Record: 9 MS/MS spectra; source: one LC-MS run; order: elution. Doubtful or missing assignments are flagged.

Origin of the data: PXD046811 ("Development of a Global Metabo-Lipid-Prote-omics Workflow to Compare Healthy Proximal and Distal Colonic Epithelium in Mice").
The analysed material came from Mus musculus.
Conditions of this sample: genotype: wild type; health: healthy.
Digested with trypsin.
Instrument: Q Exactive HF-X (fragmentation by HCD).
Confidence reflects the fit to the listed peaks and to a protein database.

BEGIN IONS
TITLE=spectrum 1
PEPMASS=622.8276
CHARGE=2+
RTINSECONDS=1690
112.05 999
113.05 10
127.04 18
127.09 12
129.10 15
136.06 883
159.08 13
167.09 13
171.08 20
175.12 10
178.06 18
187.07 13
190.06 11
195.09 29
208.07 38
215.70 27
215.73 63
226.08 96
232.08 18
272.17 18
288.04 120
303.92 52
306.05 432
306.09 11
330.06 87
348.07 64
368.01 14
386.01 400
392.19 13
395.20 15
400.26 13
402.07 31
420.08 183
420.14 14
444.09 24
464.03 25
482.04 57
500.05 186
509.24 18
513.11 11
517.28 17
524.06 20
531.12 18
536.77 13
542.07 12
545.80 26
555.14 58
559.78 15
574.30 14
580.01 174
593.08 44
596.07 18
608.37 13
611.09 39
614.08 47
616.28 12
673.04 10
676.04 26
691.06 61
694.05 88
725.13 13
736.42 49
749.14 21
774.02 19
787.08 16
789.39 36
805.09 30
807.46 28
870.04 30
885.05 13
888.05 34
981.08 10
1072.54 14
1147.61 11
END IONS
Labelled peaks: 175.12 = y_1, 272.17 = y_2, 400.26 = y_3, 608.37 = y_5, 736.42 = y_7, 807.46 = y_8, 517.28 = y_10(2+), 545.80 = y_11(2+), 1147.61 = y_12, 574.30 = y_12(2+), 509.24 = b_6, 127.09 = a_2
Sequence: PGGPEAGAAHKPR
Confidence in the match: 90%
Chemical formula: C53H85N19O16
Explained intensity: 4%
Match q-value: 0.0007
Termini: one end was not made by the enzyme
Residues whose order the peaks leave open: P4-E5, G7-A8, A9-H10

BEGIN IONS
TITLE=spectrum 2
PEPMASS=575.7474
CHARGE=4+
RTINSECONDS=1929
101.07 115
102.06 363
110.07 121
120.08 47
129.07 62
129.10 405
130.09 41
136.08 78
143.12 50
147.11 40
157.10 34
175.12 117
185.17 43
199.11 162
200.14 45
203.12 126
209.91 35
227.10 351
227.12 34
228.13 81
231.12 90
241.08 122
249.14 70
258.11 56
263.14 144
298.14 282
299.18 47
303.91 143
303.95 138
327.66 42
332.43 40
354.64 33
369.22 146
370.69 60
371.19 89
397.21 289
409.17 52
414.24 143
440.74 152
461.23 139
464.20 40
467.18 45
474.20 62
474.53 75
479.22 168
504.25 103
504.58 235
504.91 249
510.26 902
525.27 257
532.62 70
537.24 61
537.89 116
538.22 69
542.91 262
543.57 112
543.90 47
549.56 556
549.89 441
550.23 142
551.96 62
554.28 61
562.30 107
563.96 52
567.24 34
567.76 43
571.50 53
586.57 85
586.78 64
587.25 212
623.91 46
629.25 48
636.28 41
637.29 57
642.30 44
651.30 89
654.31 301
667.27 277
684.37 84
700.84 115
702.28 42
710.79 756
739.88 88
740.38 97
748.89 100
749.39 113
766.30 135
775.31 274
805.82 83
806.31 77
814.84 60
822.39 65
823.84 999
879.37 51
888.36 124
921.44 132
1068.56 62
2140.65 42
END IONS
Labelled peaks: 175.12 = y_1, 464.20 = y_3, 479.22 = y_7(2+), 587.25 = y_9(2+), 667.27 = y_10(2+), 710.79 = y_11(2+), 474.20 = y_11(3+), 775.31 = y_12(2+), 823.84 = y_13(2+), 549.56 = y_13(3+), 888.36 = y_14(2+), 227.10 = b_2, 298.14 = b_3, 397.21 = b_4, 525.27 = b_5, 654.31 = b_6, 702.28 = y_11-NH3(2+), 766.30 = y_12-H2O(2+), 814.84 = y_13-H2O(2+), 637.29 = b_6-NH3, 199.11 = a_2, 369.22 = a_4, 571.50 = prec-NH3(4+), 200.14 = VQ-CO internal, 228.13 = VQ internal, 258.11 = QE internal, 101.07 = Q immonium, 102.06 = E immonium, 110.07 = H immonium
Sequence: PEAVQEPESC[+57.0215]SEHRAEC[+57.0215]ER
Confidence in the match: 99%
Chemical formula: C90H142N30O37S2
Explained intensity: 47%
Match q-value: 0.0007
Termini: one end was not made by the enzyme
Residues whose order the peaks leave open: P1-E2, S11-E12, H13-E16, C17-E18

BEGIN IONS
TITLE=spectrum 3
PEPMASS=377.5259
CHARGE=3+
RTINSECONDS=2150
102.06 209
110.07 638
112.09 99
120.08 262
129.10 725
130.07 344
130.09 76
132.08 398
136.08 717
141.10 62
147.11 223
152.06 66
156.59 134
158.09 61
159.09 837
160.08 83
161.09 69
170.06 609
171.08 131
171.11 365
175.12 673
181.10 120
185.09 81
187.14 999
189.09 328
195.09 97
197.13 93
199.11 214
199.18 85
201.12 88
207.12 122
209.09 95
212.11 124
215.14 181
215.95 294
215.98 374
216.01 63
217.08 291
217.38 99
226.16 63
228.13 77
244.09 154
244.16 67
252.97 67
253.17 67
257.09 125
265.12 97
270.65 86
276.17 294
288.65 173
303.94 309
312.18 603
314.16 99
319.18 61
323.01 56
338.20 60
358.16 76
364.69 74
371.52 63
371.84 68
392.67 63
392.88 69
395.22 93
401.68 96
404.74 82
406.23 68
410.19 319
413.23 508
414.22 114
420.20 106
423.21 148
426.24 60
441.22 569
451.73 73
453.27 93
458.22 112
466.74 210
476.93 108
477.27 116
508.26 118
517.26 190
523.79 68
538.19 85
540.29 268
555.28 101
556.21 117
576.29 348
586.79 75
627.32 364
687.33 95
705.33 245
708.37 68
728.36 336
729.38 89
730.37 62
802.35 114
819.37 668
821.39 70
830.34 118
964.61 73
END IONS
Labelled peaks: 175.12 = y_1, 276.17 = y_2, 413.23 = y_3, 207.12 = y_3(2+), 576.29 = y_4, 288.65 = y_4(2+), 705.33 = y_5, 819.37 = y_6, 410.19 = y_6(2+), 466.74 = y_7(2+), 517.26 = y_8(2+), 199.11 = b_2, 426.24 = b_4, 555.28 = b_5, 158.09 = y_1-NH3, 395.22 = y_3-H2O, 687.33 = y_5-H2O, 802.35 = y_6-NH3, 401.68 = y_6-NH3(2+), 458.22 = y_7-NH3(2+), 181.10 = b_2-H2O, 171.11 = a_2, 371.52 = prec-H2O(3+), 102.06 = E immonium, 110.07 = H immonium, 112.09 = R-NH3 immonium, 136.08 = Y immonium
Sequence: PTLNEYHTR
Confidence in the match: 99%
Chemical formula: C49H75N15O16
Explained intensity: 35%
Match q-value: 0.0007
Termini: one end was not made by the enzyme
Residues whose order the peaks leave open: none

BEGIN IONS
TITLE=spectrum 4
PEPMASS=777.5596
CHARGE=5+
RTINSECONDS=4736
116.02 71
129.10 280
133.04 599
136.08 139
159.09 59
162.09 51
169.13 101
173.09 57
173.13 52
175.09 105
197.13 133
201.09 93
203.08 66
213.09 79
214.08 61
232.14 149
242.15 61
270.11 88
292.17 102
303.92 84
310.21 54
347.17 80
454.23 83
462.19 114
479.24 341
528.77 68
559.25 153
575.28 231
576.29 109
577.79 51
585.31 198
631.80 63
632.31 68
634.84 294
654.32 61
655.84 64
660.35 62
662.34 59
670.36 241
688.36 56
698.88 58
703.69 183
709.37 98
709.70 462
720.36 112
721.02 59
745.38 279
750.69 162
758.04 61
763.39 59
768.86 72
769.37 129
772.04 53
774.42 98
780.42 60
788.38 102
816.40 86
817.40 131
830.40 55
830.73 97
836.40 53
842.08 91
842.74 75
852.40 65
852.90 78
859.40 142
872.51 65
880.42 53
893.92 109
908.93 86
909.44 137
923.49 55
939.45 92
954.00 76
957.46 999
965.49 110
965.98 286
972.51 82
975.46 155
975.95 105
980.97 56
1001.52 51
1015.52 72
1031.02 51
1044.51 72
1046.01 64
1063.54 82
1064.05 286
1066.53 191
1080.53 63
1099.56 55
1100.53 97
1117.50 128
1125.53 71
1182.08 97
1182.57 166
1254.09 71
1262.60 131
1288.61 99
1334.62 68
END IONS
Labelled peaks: 232.14 = y_2, 347.17 = y_3, 462.19 = y_4, 575.28 = y_5, 688.36 = y_6, 745.38 = y_7, 957.46 = y_9, 479.24 = y_9(2+), 1117.50 = y_10, 559.25 = y_10(2+), 528.77 = b_9(2+), 585.31 = b_10(2+), 634.84 = b_11(2+), 670.36 = b_12(2+), 698.88 = b_13(2+), 780.42 = b_14(2+), 654.32 = b_17(3+), 1125.53 = b_19(2+), 750.69 = b_19(3+), 1182.08 = b_20(2+), 788.38 = b_20(3+), 817.40 = b_21(3+), 1254.09 = b_22(2+), 836.40 = b_22(3+), 939.45 = y_9-H2O, 270.11 = PDG internal, 133.04 = C(cam) immonium, 136.08 = Y immonium
Sequence: KPRPTSC[+57.0215]QTLVAGYYHTEC[+57.0215]ISGC[+57.0215]VC[+57.0215]PDGLLDDGR picked at isotope +1
Confidence in the match: 99%
Chemical formula: C162H256N48O55S4
Explained intensity: 42%
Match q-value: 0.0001
Residues whose order the peaks leave open: K1-T9, Y15-T17, E18-C19, C23-V24, P26-D27, G33-R34

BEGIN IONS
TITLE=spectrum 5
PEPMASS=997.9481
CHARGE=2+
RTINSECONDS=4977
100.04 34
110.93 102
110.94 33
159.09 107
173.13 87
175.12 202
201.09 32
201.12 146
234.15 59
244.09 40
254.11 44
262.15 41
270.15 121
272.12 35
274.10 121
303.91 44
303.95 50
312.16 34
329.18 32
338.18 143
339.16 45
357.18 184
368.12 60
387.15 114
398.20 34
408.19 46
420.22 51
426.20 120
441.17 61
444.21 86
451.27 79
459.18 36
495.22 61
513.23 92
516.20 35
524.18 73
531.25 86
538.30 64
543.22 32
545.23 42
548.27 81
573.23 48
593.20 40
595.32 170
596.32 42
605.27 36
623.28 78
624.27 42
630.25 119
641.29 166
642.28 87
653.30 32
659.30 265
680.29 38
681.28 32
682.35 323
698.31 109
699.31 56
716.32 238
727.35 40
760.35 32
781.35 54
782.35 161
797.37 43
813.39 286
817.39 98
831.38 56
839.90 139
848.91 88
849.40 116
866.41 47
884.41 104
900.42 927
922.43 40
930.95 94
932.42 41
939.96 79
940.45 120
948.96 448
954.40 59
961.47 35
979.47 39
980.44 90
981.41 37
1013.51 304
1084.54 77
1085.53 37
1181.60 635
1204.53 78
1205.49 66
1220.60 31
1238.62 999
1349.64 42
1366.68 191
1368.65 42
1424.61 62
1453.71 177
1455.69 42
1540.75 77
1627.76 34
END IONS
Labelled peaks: 175.12 = y_1, 338.18 = y_2, 451.27 = y_3, 538.30 = y_4, 595.32 = y_5, 682.35 = y_6, 813.39 = y_7, 900.42 = y_8, 1013.51 = y_9, 1084.54 = y_10, 1181.60 = y_11, 1238.62 = y_12, 1366.68 = y_13, 1453.71 = y_14, 1540.75 = y_15, 201.12 = b_2, 368.12 = b_3, 1349.64 = y_13-NH3, 848.91 = y_17-H3PO4(2+), 270.15 = b_3-H3PO4, 357.18 = b_4-H3PO4, 444.21 = b_5-H3PO4, 524.18 = b_5-H2O, 531.25 = b_6-H3PO4, 659.30 = b_7-H3PO4, 716.32 = b_8-H3PO4, 884.41 = b_10-H3PO4, 173.13 = a_2, 948.96 = prec-H3PO4(2+), 849.40 = y_17-H3PO4(2+) isotope
Sequence: SLS[+79.9663]SSSQGPALSMSGSLYR
Confidence in the match: 95%
Chemical formula: C79H132N23O33PS
Explained intensity: 61%
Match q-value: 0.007
Residues whose order the peaks leave open: S1-L2

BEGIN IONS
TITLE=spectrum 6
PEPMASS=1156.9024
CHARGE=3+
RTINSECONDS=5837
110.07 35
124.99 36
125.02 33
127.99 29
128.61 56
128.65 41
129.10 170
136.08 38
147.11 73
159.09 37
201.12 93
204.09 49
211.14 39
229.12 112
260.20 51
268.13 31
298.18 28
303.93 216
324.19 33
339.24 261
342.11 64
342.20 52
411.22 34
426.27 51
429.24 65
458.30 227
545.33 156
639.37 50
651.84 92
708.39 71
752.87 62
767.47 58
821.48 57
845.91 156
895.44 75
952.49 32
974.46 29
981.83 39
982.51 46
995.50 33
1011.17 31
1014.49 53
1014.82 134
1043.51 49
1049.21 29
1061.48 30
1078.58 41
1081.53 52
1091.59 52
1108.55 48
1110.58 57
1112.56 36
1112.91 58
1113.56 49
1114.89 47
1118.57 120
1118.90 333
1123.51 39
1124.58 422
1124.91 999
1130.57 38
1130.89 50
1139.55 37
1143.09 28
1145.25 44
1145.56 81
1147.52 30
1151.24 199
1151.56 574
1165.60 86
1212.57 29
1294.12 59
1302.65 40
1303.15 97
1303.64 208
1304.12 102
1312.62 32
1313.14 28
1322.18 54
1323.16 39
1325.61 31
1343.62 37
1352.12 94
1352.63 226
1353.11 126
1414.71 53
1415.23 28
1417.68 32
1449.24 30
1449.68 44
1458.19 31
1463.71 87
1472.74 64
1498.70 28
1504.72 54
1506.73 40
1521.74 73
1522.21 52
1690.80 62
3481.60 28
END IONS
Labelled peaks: none made
Sequence: none found

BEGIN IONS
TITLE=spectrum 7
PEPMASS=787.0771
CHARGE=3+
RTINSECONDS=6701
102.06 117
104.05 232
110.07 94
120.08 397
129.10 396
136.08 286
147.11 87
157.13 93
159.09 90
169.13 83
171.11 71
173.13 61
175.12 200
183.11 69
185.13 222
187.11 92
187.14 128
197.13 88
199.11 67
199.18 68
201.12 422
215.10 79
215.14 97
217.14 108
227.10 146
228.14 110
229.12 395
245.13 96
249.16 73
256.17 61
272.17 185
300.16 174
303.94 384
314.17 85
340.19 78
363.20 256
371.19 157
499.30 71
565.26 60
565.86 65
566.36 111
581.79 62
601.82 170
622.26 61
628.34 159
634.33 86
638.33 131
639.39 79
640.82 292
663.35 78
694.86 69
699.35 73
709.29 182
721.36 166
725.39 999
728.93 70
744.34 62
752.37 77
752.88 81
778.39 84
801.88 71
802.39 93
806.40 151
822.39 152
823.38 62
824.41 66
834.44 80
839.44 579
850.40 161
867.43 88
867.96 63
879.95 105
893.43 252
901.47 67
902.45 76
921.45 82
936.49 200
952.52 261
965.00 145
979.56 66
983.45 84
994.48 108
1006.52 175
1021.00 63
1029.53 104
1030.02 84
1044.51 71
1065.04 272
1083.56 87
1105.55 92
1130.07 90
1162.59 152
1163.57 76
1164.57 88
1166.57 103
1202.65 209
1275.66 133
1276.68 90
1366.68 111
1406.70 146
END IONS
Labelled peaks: 175.12 = y_1, 272.17 = y_2, 499.30 = y_4, 628.34 = y_5, 725.39 = y_6, 363.20 = y_6(2+), 839.44 = y_7, 952.52 = y_8, 1083.56 = y_9, 663.35 = y_11(2+), 936.49 = b_8, 1162.59 = b_10, 581.79 = b_10(2+), 1275.66 = b_11, 638.33 = b_11(2+), 1406.70 = b_12, 694.86 = b_12-H2O(2+), 340.19 = PEL internal, 102.06 = E immonium, 104.05 = M immonium, 120.08 = F immonium
Sequence: MKLFSTLDPELMLNPENLPR picked at isotope +1
Confidence in the match: 98%
Chemical formula: C105H172N26O31S2
Explained intensity: 32%
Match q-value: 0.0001
Residues whose order the peaks leave open: M1-D8, N17-L18

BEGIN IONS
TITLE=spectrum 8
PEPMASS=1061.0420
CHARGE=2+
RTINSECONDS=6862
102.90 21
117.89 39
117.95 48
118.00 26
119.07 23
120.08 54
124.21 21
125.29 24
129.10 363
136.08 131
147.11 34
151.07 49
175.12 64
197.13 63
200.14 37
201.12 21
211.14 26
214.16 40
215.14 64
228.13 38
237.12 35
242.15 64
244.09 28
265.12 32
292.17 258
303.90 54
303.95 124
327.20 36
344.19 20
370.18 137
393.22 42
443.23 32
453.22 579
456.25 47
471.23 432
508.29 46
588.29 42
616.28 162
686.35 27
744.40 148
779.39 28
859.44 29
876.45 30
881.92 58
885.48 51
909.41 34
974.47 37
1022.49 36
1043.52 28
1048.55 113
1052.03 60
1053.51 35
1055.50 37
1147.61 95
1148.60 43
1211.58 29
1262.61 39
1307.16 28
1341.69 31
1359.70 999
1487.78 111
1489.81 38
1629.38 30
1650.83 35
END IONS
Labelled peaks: 175.12 = y_1, 508.29 = y_4, 885.48 = y_7, 1048.55 = y_8, 1147.61 = y_9, 1359.70 = y_11, 1487.78 = y_12, 744.40 = y_12(2+), 876.45 = y_14(2+), 370.18 = b_3, 471.23 = b_4, 859.44 = b_7, 974.47 = b_8, 1341.69 = y_11-H2O, 453.22 = b_4-H2O, 616.28 = b_5-H2O, 443.23 = a_4, 1052.03 = prec-H2O(2+), 197.13 = LT-H2O internal, 215.14 = LT internal, 237.12 = TY-CO internal, 265.12 = TY internal, 292.17 = YK internal, 136.08 = Y immonium
Sequence: C[+39.9949]LLTYKPDVYTYLGIYR
Confidence in the match: 70%

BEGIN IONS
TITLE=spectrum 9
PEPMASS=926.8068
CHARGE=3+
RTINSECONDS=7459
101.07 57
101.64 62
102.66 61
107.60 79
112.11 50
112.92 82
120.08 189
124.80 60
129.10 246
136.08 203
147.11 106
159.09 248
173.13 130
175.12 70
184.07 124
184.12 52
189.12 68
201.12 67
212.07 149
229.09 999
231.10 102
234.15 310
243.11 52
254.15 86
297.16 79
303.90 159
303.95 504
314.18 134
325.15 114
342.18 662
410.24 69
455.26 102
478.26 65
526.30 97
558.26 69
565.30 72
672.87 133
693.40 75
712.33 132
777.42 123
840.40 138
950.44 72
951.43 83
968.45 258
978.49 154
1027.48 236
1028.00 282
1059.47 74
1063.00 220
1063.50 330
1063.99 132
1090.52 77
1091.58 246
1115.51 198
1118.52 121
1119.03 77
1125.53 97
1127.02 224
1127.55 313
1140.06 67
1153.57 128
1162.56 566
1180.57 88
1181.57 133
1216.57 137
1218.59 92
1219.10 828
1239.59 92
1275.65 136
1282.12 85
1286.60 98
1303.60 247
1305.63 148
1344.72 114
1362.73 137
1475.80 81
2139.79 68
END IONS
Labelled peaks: 147.11 = y_1, 234.15 = y_2, 565.30 = y_4, 712.33 = y_5, 840.40 = y_6, 968.45 = y_7, 1115.51 = y_8, 558.26 = y_8(2+), 1216.57 = y_9, 1303.60 = y_10, 478.26 = b_4, 777.42 = b_6, 978.49 = b_9, 1091.58 = b_10, 1362.73 = b_13, 1475.80 = b_14, 129.10 = y_1-H2O, 950.44 = y_7-H2O, 951.43 = y_7-NH3, 1344.72 = b_13-H2O, 672.87 = b_13-H2O(2+), 101.07 = Q immonium, 120.08 = F immonium, 136.08 = Y immonium, 159.09 = W immonium
Sequence: KYSVWIGGSILASLSTFQQM[+15.9949]W[+31.9898]ISK
Confidence in the match: 90%
Chemical formula: C128H196N30O37S
Explained intensity: 30%
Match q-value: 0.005
Residues whose order the peaks leave open: K1-V4, W5-I6, G7-S9, L11-S13, W21-I22